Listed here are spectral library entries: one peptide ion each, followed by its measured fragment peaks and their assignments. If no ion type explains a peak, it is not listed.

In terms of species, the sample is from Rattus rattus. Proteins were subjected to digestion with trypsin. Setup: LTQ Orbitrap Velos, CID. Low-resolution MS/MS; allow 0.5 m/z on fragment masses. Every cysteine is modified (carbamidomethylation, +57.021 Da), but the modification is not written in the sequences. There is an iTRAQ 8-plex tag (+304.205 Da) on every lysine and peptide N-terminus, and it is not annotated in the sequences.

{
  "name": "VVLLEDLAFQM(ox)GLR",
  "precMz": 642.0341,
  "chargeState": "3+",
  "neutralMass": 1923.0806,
  "mz": [345.4,384.4,404.3,487.4,492.3,493.2,503.4,543.9,579.5,602.3,603.4,616.5,620.5,653.2,729.6,730.7,767.4,768.5,790.7,818.9,838.5,839.5,858.6,875.7,973.7,974.6,1086.6,1157.7,1158.8,1304.7],
  "rel_int": [28,7,22,22,41,6,19,50,42,10,13,29,6,8,19,6,100,28,52,19,50,16,9,17,67,21,10,24,9,7],
  "ann": ["y3","y6^2+","b1","b6^2+","y4","y4 isotope","b2","b7^2+","b8^2+","y5-18","y5-17","b3","y5","b9^2+","b4","b4 isotope","y6","y6 isotope","b11^2+","b12^2+","y7","y7 isotope","b5","b13^2+","b6","b6 isotope","b7","b8","b8 isotope","b9"]
}
Match confidence: 99%